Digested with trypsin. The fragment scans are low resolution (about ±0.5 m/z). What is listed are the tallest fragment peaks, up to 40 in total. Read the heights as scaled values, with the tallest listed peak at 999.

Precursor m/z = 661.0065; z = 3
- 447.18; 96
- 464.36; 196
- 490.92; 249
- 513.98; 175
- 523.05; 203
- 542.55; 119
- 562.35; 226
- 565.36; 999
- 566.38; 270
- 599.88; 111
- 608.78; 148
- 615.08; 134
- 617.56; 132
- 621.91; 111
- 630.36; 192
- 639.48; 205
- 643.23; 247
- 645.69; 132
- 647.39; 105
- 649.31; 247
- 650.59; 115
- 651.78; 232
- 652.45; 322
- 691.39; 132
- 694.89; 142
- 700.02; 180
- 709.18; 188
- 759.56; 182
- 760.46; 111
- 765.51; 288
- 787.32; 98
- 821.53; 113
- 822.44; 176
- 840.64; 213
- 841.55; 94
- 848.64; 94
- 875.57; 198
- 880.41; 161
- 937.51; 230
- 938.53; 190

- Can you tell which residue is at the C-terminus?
  Arginine, i.e. R.

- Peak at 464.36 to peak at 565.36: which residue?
  Peak-to-peak difference 101.00; matches threonine (T), residue mass 101.05.

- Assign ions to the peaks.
  y4	464.36
b10^2	523.05
y5	565.36
y5+i	566.38
b6	630.36
y6-17	647.39
b14^2	709.18
b15^2	759.56
y7	765.51
y8	880.41
y9	937.51

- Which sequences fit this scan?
  VGKPM[+15.9949]TPIGFGDTVTSTTR - firm

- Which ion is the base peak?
  Assignment for m/z 565.36: y5, i.e. the last 5 residues (TSTTR), charge 1+.

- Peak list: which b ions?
  b6, b10, b14 and b15.

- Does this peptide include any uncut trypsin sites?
  Zero.